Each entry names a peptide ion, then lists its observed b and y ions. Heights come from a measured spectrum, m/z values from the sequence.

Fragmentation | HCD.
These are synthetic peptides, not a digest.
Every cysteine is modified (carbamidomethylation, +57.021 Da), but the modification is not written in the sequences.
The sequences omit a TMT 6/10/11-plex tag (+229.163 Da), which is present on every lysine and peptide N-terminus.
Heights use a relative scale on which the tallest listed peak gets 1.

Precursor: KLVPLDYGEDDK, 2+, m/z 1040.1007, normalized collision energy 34
376.276 : 0.90 <y1>, 491.303 : 0.50 <y2>, 562.876 : 0.04 <b6^2>, 587.428 : 0.56 <b1>, 606.330 : 0.12 <y3>, 700.512 : 0.55 <b2>, 735.372 : 0.02 <y4>, 792.394 : 0.12 <y5>
794.953 : 0.02 <b10^2>, 799.581 : 1.00 <b3>, 852.466 : 0.04 <b11^2>, 955.457 : 0.59 <y6>, 1009.717 : 0.07 <b5>, 1070.484 : 0.06 <y7>, 1124.744 : 0.54 <b6>, 1280.621 : 0.52 <y9>
1287.808 : 0.04 <b7>, 1344.829 : 0.03 <b8>, 1379.689 : 0.09 <y10>, 1473.872 : 0.03 <b9>, 1492.773 : 0.07 <y11>, 1588.899 : 0.06 <b10>, 1703.926 : 0.07 <b11>

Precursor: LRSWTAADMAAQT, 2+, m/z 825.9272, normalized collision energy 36
120.066 : 0.02 <y1>, 248.124 : 0.04 <y2>, 343.254 : 0.02 <b1>, 472.779 : 0.04 <b6^2>, 499.355 : 0.01 <b2>, 508.298 : 0.05 <b7^2>, 565.811 : 1.00 <b8^2>, 631.332 : 0.35 <b9^2>
666.850 : 0.32 <b10^2>, 702.369 : 0.14 <b11^2>, 766.398 : 0.05 <b12^2>, 873.514 : 0.02 <b5>, 944.552 : 0.02 <b6>, 1015.589 : 0.02 <b7>, 1130.616 : 0.24 <b8>, 1261.656 : 0.04 <b9>
1332.693 : 0.05 <b10>, 1403.730 : 0.05 <b11>

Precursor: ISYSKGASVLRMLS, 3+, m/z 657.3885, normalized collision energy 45
106.050 : 0.06 <y1>, 219.134 : 0.12 <y2>, 343.254 : 0.81 <b1>, 430.286 : 0.48 <b2>, 506.276 : 0.08 <y4>, 519.323 : 0.19 <b5^2>, 547.834 : 0.25 <b6^2>, 583.353 : 0.48 <b7^2>
593.350 : 0.19 <b3>, 619.360 : 0.06 <y5>, 626.869 : 1.00 <b8^2>, 645.892 : 0.06 <y10^2>, 676.403 : 0.49 <b9^2>, 680.382 : 0.13 <b4>, 689.408 : 0.11 <y11^2>, 718.428 : 0.15 <y6>
732.945 : 0.29 <b10^2>, 770.940 : 0.11 <y12^2>, 805.460 : 0.12 <y7>, 814.456 : 0.14 <y13^2>, 876.497 : 0.07 <y8>, 933.519 : 0.24 <y9>

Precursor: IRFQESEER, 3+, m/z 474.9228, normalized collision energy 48
175.119 : 1.00 <y1>, 250.181 : 0.24 <b2^2>, 304.162 : 0.60 <y2>, 323.716 : 0.03 <b3^2>, 343.254 : 0.27 <b1>, 387.745 : 0.08 <b4^2>, 433.204 : 0.05 <y3>, 452.266 : 0.09 <b5^2>
495.782 : 0.06 <b6^2>, 520.236 : 0.17 <y4>, 560.303 : 0.03 <b7^2>, 624.825 : 0.01 <b8^2>, 646.424 : 0.07 <b3>, 649.279 : 0.06 <y5>, 777.337 : 0.04 <y6>, 924.406 : 0.04 <y7>

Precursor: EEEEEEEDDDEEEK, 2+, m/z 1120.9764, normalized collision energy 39
359.213 : 0.74 <b1>, 376.276 : 1.00 <y1>, 488.255 : 0.61 <b2>, 505.318 : 0.61 <y2>, 617.298 : 0.62 <b3>, 634.361 : 0.38 <y3>, 746.341 : 0.58 <b4>, 763.404 : 0.71 <y4>
875.383 : 0.49 <b5>, 878.430 : 0.52 <y5>, 993.457 : 0.37 <y6>, 1004.426 : 0.29 <b6>, 1108.484 : 0.16 <y7>, 1133.468 : 0.19 <b7>, 1237.527 : 0.12 <y8>, 1248.495 : 0.27 <b8>
1363.522 : 0.15 <b9>, 1366.570 : 0.07 <y9>, 1478.549 : 0.14 <b10>, 1495.612 : 0.03 <y10>, 1607.592 : 0.03 <b11>, 1624.655 : 0.03 <y11>

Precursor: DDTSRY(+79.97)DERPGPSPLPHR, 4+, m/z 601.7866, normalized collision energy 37
175.119 : 1.00 <y1>, 205.119 : 0.07 <y3^2>, 207.127 : 0.13 <y5^3>, 261.661 : 0.04 <y4^2>, 310.187 : 0.07 <y5^2>, 312.178 : 0.04 <y2>, 345.197 : 0.20 <b1>, 402.706 : 0.10 <b5^2>
409.231 : 0.54 <y3>, 460.224 : 0.76 <b2>, 479.267 : 0.08 <y9^2>, 483.207 : 0.30 <b9^3>, 522.315 : 0.07 <y4>, 524.221 : 0.11 <b6^2>, 534.565 : 0.07 <b11^3>, 557.317 : 0.12 <y10^2>
561.272 : 0.08 <b3>, 581.734 : 0.45 <b7^2>, 586.281 : 0.13 <y14^3>, 595.926 : 0.21 <b13^3>, 615.292 : 0.04 <y15^3>, 619.367 : 0.47 <y5>, 621.839 : 0.74 <y11^2>, 628.277 : 0.06 <b14^3>
646.256 : 0.11 <b8^2>, 648.974 : 0.77 <y16^3>, 665.972 : 0.46 <b15^3>, 679.352 : 0.05 <y12^2>, 687.316 : 0.17 <y17^3>, 698.323 : 0.10 <b16^3>, 706.399 : 0.10 <y6>, 724.306 : 0.07 <b9^2>
744.009 : 0.18 <b17^3>, 800.867 : 0.09 <y13^2>, 803.452 : 0.10 <y7>, 860.474 : 0.08 <y8>, 957.526 : 0.28 <y9>, 998.454 : 0.12 <b15^2>

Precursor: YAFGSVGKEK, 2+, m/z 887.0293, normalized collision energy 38
376.276 : 0.70 <y1>, 393.234 : 1.00 <b1>, 464.271 : 0.82 <b2>, 505.318 : 0.22 <y2>, 509.837 : 0.05 <y5^2>, 553.353 : 0.03 <y6^2>, 581.863 : 0.06 <y7^2>, 611.339 : 0.33 <b3>
634.874 : 0.04 <b8^2>, 655.398 : 0.07 <y8^2>, 668.361 : 0.16 <b4>, 690.916 : 0.13 <y9^2>, 699.395 : 0.06 <b9^2>, 755.393 : 0.26 <b5>, 854.461 : 0.13 <b6>, 862.576 : 0.10 <y3>
911.482 : 0.05 <b7>, 919.598 : 0.37 <y4>, 1018.666 : 0.13 <y5>, 1105.698 : 0.09 <y6>, 1162.720 : 0.28 <y7>, 1268.740 : 0.07 <b8>, 1309.788 : 0.18 <y8>, 1380.825 : 0.21 <y9>
1397.783 : 0.07 <b9>

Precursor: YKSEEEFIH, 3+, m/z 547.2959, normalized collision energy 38
156.077 : 0.87 <y1>, 269.161 : 0.07 <y2>, 375.749 : 0.02 <b2^2>, 393.234 : 0.01 <b1>, 419.265 : 0.02 <b3^2>, 483.787 : 0.08 <b4^2>, 548.308 : 0.26 <b5^2>, 612.829 : 1.00 <b6^2>
686.363 : 0.52 <b7^2>, 742.906 : 0.08 <b8^2>, 1224.651 : 0.03 <b6>, 1371.720 : 0.01 <b7>

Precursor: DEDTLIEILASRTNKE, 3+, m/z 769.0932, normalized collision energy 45
148.060 : 0.01 <y1>, 345.197 : 0.64 <b1>, 438.759 : 0.03 <y5^2>, 474.240 : 0.25 <b2>, 482.275 : 0.02 <y6^2>, 505.318 : 0.16 <y2>, 517.793 : 0.04 <y7^2>, 574.335 : 0.03 <y8^2>
589.267 : 1.00 <b3>, 619.361 : 0.14 <y3>, 630.877 : 0.09 <y9^2>, 690.314 : 0.76 <b4>, 695.399 : 0.03 <y10^2>, 720.409 : 0.20 <y4>, 751.941 : 0.03 <y11^2>, 793.435 : 0.01 <b12^2>
803.398 : 0.81 <b5>, 859.006 : 0.04 <y13^2>, 876.510 : 0.01 <y5>, 916.482 : 0.27 <b6>, 963.542 : 0.03 <y6>, 981.041 : 0.02 <y15^2>, 1034.579 : 0.06 <y7>, 1045.525 : 0.37 <b7>
1147.663 : 0.06 <y8>, 1158.609 : 0.07 <b8>, 1260.747 : 0.06 <y9>, 1271.693 : 0.01 <b9>, 1389.790 : 0.04 <y10>, 1502.874 : 0.01 <y11>

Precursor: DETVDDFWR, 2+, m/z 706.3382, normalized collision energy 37
175.119 : 0.52 <y1>, 345.197 : 0.22 <b1>, 361.198 : 0.08 <y2>, 474.240 : 0.20 <b2>, 508.267 : 0.82 <y3>, 575.287 : 0.25 <b3>, 623.294 : 0.48 <y4>, 674.356 : 0.13 <b4>
738.321 : 0.06 <y5>, 789.383 : 0.37 <b5>, 837.389 : 0.04 <y6>, 904.410 : 1.00 <b6>, 938.437 : 0.12 <y7>, 1051.478 : 0.24 <b7>, 1067.479 : 0.19 <y8>

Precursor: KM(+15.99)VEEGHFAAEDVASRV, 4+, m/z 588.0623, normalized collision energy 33
118.086 : 0.09 <y1>, 274.187 : 0.02 <y2>, 294.218 : 0.04 <b1^2>, 361.219 : 0.09 <y3>, 429.237 : 0.92 <b7^3>, 432.257 : 0.32 <y4>, 478.260 : 0.50 <b8^3>, 481.791 : 0.09 <b4^2>
501.939 : 0.54 <b9^3>, 525.618 : 0.21 <b10^3>, 531.325 : 0.44 <y5>, 546.312 : 0.16 <b5^2>, 568.632 : 0.11 <b11^3>, 574.823 : 1.00 <b6^2>, 587.428 : 0.29 <b1>, 601.302 : 0.03 <y11^2>
606.975 : 0.32 <b12^3>, 643.352 : 0.94 <b7^2>, 646.352 : 0.42 <y6>, 716.887 : 0.04 <b8^2>, 752.405 : 0.04 <b9^2>, 775.394 : 0.35 <y7>, 846.432 : 0.58 <y8>, 917.469 : 0.41 <y9>
1064.537 : 0.11 <y10>

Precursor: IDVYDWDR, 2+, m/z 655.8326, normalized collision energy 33
175.119 : 0.82 <y1>, 290.146 : 0.03 <y2>, 343.254 : 0.17 <b1>, 458.281 : 0.46 <b2>, 476.225 : 1.00 <y3>, 557.350 : 0.18 <b3>, 591.252 : 0.03 <y4>, 720.413 : 0.10 <b4>
754.315 : 0.04 <y5>, 835.440 : 0.75 <b5>, 853.384 : 0.21 <y6>, 968.411 : 0.12 <y7>, 1021.519 : 0.04 <b6>, 1136.546 : 0.20 <b7>

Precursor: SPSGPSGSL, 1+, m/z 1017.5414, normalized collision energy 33
317.202 : 0.65 <b1>, 414.255 : 0.02 <b2>, 460.240 : 0.18 <y5>, 501.287 : 0.29 <b3>, 517.262 : 0.20 <y6>, 558.308 : 0.36 <b4>, 604.294 : 0.06 <y7>, 655.361 : 0.04 <b5>
701.346 : 1.00 <y8>, 742.393 : 0.15 <b6>, 799.415 : 0.14 <b7>, 886.447 : 0.19 <b8>